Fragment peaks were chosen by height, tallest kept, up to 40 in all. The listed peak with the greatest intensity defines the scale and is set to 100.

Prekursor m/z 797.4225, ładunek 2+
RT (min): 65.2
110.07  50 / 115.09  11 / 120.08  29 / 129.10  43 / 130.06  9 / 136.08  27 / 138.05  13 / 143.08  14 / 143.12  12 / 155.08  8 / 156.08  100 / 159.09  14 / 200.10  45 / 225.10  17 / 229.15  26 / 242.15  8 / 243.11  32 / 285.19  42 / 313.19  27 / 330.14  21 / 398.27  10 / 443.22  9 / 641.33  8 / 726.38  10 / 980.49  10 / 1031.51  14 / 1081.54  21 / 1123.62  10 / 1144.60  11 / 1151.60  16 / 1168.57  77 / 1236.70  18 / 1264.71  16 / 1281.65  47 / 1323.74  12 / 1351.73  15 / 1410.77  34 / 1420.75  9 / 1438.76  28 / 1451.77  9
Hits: {"AAGLLSTYRAFLSSH": 0.99}
PTMs: none
Mass error: -0.4 ppm
From protein: Collagen alpha-1(XV) chain (COL15A1, P39059)
Position in protein: 1243-1257
Taxon: Homo sapiens
Precursor neutral mass: 1592.830 Da
Annotation: 156.08 y1 | 1168.57 y10 | 110.07 imm. H | 1281.65 y11 | 200.10 b3 | 285.19 a4 | 1410.77 a14 | 243.11 y2 | 120.08 imm. F | 1438.76 b14 | 313.19 b4 | 136.08 imm. Y | 1081.54 y9 | 330.14 y3 | 1236.70 a12 | 225.10 y2-H2O | 1264.71 b12 | 1351.73 b13 | 143.08 b2 | 1323.74 a13 | 115.09 a2 | 726.38 y13²⁺ | 980.49 y8 | 1451.77 y13 | 1420.75 b14-H2O | 443.22 y4 | 242.15 internal AGL | 641.33 y11²⁺

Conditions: Taxonomy: Homo sapiens. Conditions of this sample: material: tumor tissue; clinical group: clear cell renal cell carcinoma; extract: HLA class II peptides (Tü39 and L243 immunoprecipitation). Protease digestion: not performed. Instrument: LTQ Orbitrap, HCD.